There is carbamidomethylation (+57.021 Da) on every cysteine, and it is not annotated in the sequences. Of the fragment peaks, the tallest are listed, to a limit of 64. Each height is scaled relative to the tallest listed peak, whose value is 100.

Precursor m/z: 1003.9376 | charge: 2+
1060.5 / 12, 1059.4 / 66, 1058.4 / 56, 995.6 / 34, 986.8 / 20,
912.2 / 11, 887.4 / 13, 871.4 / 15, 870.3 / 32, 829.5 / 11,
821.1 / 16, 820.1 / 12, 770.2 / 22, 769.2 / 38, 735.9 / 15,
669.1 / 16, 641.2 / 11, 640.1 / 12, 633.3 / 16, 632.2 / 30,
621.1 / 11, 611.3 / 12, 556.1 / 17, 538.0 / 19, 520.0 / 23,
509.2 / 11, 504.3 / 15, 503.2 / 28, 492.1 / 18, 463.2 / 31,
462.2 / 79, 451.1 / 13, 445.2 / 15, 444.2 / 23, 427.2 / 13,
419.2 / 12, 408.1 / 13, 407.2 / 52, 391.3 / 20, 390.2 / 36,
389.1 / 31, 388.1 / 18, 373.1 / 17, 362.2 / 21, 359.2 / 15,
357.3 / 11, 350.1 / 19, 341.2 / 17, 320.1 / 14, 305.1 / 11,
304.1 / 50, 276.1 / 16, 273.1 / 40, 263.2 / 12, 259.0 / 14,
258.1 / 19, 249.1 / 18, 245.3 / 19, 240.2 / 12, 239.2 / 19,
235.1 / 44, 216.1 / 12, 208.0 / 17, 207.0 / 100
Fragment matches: 276.1 y2 +EK, 390.2 y3 +N, 503.2 y4 +L, 632.2 y5 +E, 769.2 y6 +H, 870.3 y7 +T, 1058.4 y9 +GM, 611.3 y10²⁺ +Y, 829.5 y14²⁺, 235.1 b2 +SF, 350.1 b3 +D, 407.2 b4 +G, 538.0 b5 +M, 258.1 y2-H2O, 373.1 y3-NH3, 389.1 b4-H2O, 207.0 a2, 408.1 b4 isotope, 770.2 y6 isotope, 871.4 y7 isotope
Proposed peptide: SFDGMFTYGMTHELNEK
Estimated probability: 0.99
Not ruled out: none
Chemical formula: C88H127N21O29S2
Precursor error: +2.8 ppm
Explained intensity: 41%
From protein: Rqc2 homolog RqcH (rqcH, O34693)
Species: Bacillus subtilis
Observed mass: 2005.861 Da
Residues whose order the peaks leave open: S1-F2, F6-T7, G9-M10, E16-K17

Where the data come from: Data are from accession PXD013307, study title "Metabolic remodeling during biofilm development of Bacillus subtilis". The biological source of the sample is Bacillus subtilis subsp. subtilis NCIB 3610 = ATCC 6051 = DSM 10. Recorded for this sample: strain: NCIB 3610; material: pellicle biofilm cells; time: 28 h. Proteolysis: trypsin. How were the ions fragmented? By HCD. Fragment masses are of low resolution, good to about 0.5 m/z.